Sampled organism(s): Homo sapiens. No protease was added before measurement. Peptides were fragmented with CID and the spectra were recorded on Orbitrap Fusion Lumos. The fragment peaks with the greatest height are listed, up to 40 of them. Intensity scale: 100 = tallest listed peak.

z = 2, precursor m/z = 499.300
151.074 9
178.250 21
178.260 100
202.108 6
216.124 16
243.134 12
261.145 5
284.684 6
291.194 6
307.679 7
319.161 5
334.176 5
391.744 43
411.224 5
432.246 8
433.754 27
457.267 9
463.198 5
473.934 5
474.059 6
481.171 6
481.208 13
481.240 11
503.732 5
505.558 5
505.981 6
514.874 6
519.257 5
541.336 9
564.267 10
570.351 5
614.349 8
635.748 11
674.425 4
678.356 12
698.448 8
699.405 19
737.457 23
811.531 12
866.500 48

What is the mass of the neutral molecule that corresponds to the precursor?
996.585 Da, from (m/z − 1.00728) × 2.

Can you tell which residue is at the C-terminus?
That is leucine or isoleucine (L/I).

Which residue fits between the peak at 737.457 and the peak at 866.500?
The difference is 129.043, which corresponds to glutamate (E), residue mass 129.043.

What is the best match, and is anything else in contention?
GEIKLPVEI
P(correct): 99%

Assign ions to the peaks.
* 261.145 = y2
* 457.267 = y4
* 570.351 = y5
* 698.448 = y6
* 811.531 = y7
* 541.336 = b5
* 737.457 = b7
* 866.500 = b8
* 433.754 = b8++
* 243.134 = y2-H2O
* 411.224 = b4-NH3

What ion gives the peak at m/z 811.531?
m/z 811.531 = y7; the last 7 residues (IKLPVEI), charge 1+.

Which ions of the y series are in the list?
y2, y4, y5, y6 and y7.